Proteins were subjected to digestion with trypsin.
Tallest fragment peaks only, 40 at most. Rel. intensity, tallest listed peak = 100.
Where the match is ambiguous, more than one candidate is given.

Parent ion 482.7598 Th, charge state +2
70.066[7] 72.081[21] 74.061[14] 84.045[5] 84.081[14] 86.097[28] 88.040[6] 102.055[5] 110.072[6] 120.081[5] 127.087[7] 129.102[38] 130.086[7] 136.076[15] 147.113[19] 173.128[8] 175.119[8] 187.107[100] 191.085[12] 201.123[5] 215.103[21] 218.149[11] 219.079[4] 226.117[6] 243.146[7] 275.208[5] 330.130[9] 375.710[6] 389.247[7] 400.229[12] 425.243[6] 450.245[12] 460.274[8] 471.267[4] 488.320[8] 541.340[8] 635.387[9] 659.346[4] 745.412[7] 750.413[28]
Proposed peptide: DVDFVNKK - near certain
Elemental formula: C43H69N11O14 | Calculated monoisotopic mass: 963.5025 Da | Error: +2.6 ppm | Explained intensity: 62% | Bond coverage: 7 of 7 | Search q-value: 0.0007 | Measured neutral mass: 963.505 Da | Order not fixed by the main ion series: none
Labelled peaks:
70.066[7](unknown) 72.081[21](immonium V) 74.061[14](unknown) 84.045[5](unknown) 84.081[14](immonium K-NH3) 86.097[28](unknown) 88.040[6](a1) 102.055[5](unknown) 110.072[6](unknown) 120.081[5](immonium F) 127.087[7](unknown) 129.102[38](y1-H2O) 130.086[7](y1-NH3) 136.076[15](unknown) 147.113[19](y1) 173.128[8](unknown) 175.119[8](unknown) 187.107[100](a2) 191.085[12](unknown) 201.123[5](unknown) 215.103[21](b2) 218.149[11](unknown) 219.079[4](unknown) 226.117[6](unknown) 243.146[7](NK internal) 275.208[5](y2) 330.130[9](b3) 375.710[6](y6^2) 389.247[7](y3) 400.229[12](unknown) 425.243[6](y7^2) 450.245[12](unknown) 460.274[8](unknown) 471.267[4](unknown) 488.320[8](y4) 541.340[8](unknown) 635.387[9](y5) 659.346[4](unknown) 745.412[7](unknown) 750.413[28](y6)